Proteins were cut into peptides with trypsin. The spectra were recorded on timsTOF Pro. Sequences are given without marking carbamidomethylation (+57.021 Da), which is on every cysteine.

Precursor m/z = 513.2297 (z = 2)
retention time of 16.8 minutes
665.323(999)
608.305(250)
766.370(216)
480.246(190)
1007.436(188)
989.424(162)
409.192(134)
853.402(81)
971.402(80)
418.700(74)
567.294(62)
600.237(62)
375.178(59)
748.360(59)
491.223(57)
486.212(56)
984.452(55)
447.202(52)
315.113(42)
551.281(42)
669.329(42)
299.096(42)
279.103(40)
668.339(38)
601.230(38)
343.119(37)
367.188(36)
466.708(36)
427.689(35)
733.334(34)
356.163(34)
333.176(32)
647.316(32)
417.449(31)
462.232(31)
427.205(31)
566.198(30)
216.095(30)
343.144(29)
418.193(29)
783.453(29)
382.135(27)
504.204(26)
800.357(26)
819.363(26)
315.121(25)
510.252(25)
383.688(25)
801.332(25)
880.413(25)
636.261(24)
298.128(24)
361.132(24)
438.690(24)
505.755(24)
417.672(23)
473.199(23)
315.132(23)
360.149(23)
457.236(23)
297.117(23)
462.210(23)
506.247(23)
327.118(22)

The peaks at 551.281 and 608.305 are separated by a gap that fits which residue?
A residue mass of 57.021, that of glycine (G), matches the observed gap of 57.024.

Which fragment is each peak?
216.10 -> int. TGG; 333.18 -> y3; 361.13 -> b4; 375.18 -> y8-NH3^2+; 383.69 -> y8^2+; 427.21 -> y9^2+; 462.23 -> y4-H2O; 480.25 -> y4; 551.28 -> y5; 608.31 -> y6; 647.32 -> y7-H2O; 665.32 -> y7; 748.36 -> y8-H2O; 766.37 -> y8; 853.40 -> y9

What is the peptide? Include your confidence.
GDSTGGAFDAK
Estimated confidence: 99%
Lower-ranked matches: none

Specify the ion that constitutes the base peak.
m/z 665.323 is labelled y7, which refers to the last 7 residues (GGAFDAK), charge 1+.